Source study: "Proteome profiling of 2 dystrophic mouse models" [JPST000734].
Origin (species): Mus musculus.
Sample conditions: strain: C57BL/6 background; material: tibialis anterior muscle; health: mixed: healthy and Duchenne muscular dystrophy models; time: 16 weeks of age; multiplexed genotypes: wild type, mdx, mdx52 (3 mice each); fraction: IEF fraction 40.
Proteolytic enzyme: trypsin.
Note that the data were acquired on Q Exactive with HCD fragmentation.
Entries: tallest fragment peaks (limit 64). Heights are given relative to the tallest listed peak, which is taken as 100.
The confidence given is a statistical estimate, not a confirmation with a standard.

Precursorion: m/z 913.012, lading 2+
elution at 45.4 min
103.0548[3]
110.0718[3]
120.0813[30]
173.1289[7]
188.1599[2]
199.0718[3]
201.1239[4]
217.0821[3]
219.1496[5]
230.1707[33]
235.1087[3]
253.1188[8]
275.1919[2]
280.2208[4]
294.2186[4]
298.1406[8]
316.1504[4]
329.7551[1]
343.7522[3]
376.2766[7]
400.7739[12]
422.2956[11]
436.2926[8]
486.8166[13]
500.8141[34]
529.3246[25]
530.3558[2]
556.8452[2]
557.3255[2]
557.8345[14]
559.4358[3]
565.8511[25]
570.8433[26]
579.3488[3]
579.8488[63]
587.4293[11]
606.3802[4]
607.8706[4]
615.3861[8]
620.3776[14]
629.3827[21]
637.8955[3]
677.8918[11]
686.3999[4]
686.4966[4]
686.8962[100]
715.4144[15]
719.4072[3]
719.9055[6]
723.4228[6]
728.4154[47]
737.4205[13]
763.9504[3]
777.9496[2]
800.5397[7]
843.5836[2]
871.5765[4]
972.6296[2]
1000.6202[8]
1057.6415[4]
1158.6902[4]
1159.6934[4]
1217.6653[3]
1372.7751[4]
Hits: {"[TMT6plex]-K[TMT6plex]VNAEGTVDTVFS": "99%"}
Modified residues: a TMT 6/10/11-plex tag on the N-terminus and a TMT 6/10/11-plex tag on K1
Calculated mass: 1824.0035 Da
Explained intensity: 69%
Cleavages seen: 11 of 12
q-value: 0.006
Source protein: Adenylate kinase isoenzyme 1 (Ak1, Q9R0Y5)
Protein positions: 172-184
Termini: one end was not made by the enzyme
Residues the ladder does not order: F12-S13
Ion assignments:
686.8962 → b9++
579.8488 → b7++
728.4154 → b10-H2O++
230.1707 → intact tag
120.0813 → imm. F
570.8433 → b7-H2O++
529.3246 → b6++
629.3827 → b8++
620.3776 → b8-H2O++
737.4205 → b10++
587.4293 → b1
677.8918 → b9-H2O++
253.1188 → y2
298.1406 → int. TVD-H2O
1000.6202 → b5
800.5397 → b3
173.1289 → int. TV-CO
201.1239 → int. TV
316.1504 → int. TVD
1159.6934 → b7 13C
1372.7751 → b9
1057.6415 → b6
686.4966 → b2
871.5765 → b4
1158.6902 → b7
199.0718 → int. DT-H2O
559.4358 → a1
217.0821 → int. DT
235.1087 → y2-H2O
972.6296 → a5
843.5836 → a4
777.9496 → b11-H2O++